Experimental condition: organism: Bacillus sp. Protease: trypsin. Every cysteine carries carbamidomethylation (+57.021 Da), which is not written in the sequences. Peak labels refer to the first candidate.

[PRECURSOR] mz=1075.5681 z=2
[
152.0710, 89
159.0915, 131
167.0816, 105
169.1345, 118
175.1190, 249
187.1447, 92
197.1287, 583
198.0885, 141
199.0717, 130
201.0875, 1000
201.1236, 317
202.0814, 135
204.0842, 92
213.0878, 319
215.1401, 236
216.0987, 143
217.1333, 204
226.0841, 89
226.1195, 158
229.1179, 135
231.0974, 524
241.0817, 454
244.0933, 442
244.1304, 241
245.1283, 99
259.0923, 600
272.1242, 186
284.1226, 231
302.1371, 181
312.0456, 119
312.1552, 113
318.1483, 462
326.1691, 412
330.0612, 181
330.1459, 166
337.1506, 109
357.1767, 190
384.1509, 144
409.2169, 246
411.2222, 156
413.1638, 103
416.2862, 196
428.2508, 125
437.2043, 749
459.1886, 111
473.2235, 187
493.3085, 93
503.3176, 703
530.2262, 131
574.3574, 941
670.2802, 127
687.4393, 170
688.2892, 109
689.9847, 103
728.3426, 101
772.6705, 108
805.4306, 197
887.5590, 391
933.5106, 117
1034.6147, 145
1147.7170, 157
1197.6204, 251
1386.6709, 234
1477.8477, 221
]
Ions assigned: {"internal ASG-H2O": 198.09, "internal ASG": 216.10, "internal SGV-H2O": 226.12, "a2": 231.10, "b2-H2O": 241.08, "internal SGV": 244.13, "b2": 259.09, "internal TEA-H2O": 284.12, "internal TEA": 302.14, "internal NEL": 357.18, "y4": 416.29, "b4": 473.22, "y5": 503.32, "y6": 574.36, "y7": 687.44, "y9": 887.56, "y10": 1034.61, "y11": 1147.72, "y14": 1477.85}
Candidate peptides:
1. EELTEASNELFSLIASGVIK, 0.99
Modifications: none; Formula: C95H156N22O34; Monoisotopic mass: 2149.1154 Da; Precursor mass error: +2.9 ppm; Observed mass: 2149.122 Da; Order taken from the database: L3-T4, E5-A6, S7-E9, S12-L13, G17-K20